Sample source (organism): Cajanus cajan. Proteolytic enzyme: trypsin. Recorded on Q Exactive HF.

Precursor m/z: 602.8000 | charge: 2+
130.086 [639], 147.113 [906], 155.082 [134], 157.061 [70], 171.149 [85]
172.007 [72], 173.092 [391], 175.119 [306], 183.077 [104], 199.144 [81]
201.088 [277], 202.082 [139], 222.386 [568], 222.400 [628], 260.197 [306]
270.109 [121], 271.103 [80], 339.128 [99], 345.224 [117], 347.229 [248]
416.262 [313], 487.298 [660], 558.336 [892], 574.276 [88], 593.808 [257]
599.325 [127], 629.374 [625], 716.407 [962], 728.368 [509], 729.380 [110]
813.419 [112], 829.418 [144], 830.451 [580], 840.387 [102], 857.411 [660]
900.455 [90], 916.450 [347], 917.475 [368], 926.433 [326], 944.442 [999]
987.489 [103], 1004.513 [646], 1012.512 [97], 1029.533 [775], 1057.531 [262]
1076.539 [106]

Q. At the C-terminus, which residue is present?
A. R (arginine).

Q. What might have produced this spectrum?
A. EASSNSAAAAGLR
How sure: almost certain

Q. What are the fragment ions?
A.
- y8, 716.41
- y6, 558.34
- y5, 487.30
- y11, 1004.51
- y7, 629.37
- y9, 830.45
- a2, 173.09
- y10, 917.48
- y4, 416.26
- y1, 175.12
- b2, 201.09
- y12-H2O, 1057.53
- SN internal, 202.08
- b3-H2O, 270.11
- y3, 345.22
- y9-NH3, 813.42
- b2-H2O, 183.08
- y11-NH3, 987.49
- y10-NH3, 900.46

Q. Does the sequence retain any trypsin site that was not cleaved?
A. No missed cleavages.

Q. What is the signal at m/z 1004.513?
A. Peak m/z 1004.513 -> y11: the last 11 residues (SSNSAAAAGLR), charge 1+.